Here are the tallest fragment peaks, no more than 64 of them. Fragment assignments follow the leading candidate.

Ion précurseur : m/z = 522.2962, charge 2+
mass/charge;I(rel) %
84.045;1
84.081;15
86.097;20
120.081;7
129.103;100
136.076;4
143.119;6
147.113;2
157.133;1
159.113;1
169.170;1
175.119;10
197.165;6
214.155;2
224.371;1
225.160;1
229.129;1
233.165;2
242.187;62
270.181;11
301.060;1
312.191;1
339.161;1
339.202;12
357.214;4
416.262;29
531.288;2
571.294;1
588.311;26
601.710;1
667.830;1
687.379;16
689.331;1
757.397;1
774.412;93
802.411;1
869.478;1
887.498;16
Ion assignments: {"a1": 129.103, "y8": 774.412, "a2": 242.187, "y4": 416.262, "y6": 588.311, "imm(L/I)": 86.097, "y7": 687.379, "y9": 887.498, "b3-H2O": 339.202, "b2": 270.181, "y1": 175.119, "b3": 357.214, "y5": 531.288, "b9": 869.478, "y2-NH3": 229.129}
Interpretation: (cam)-VLSVGDGIAR - 85%
Modifications: carbamidomethylation on the N-terminus
Bond coverage: 7 of 9
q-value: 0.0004
Source protein: ATP synthase subunit alpha (BJF96_g10129, A0A2J8E1K6)
Location: 74-83
Neutral mass: 1042.578 Da
Order not shown by the fragments: G7-A9

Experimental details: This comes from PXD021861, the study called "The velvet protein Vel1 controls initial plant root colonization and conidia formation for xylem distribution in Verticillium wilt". The sample was obtained from Verticillium dahliae JR2. Conditions of this sample: strain: JR2; material: mycelium; medium: potato dextrose medium; time: 72 h growth; extract: GFP-Trap affinity pull-down. The protein sample was treated with trypsin for digestion. Note that the instrument was Q Exactive HF. The software merged each recognised isotope cluster into one peak at charge 1.